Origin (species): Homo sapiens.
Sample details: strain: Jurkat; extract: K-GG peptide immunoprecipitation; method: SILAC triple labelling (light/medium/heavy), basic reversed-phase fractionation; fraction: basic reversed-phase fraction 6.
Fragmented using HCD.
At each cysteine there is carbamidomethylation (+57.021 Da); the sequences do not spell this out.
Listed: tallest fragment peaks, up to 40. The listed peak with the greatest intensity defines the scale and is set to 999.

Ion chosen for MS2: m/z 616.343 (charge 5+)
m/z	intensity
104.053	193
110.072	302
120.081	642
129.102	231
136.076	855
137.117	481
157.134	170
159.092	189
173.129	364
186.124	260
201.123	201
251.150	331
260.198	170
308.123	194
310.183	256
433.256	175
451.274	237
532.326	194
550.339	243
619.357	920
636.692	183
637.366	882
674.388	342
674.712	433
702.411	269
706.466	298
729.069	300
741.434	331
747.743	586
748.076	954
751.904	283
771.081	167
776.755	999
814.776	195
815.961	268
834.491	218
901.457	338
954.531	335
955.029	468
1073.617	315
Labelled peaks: 260.198: y2 +IK, 706.466: y6, 815.961: y14^2, 954.531: y16^2 +NY, 636.692: y16^3, 674.388: y17^3 +I, 747.743: y19^3 +GY, 776.755: y20^3 +S, 251.150: b2 +HL, 451.274: b4 +LS, 550.339: b5 +V, 637.366: b6 +S, 129.102: y1-18, 433.256: b4-18, 532.326: b5-18, 619.357: b6-18, 310.183: b6-18^2, 173.129: internal-LS-28, 201.123: internal-LS, 308.123: internal-SGY, 110.072: H immonium, 136.076: Y immonium, 748.076: y19^3 isotope, 955.029: y16^2 isotope
Proposed peptides: {"HLLSVSLSGYINYLDRNNPSKPLHVIK": 0.90}
Modifications: none | Bonds covered: 11 of 26 | From protein: WD repeat-containing protein 1 (WDR1, O75083) | Location: 291-317 | Observed mass: 3076.679 Da | Order taken from the database: H1-L2, L3-S4, G9-Y10, N12-Y13, L14-K21, P22-V25, I26-K27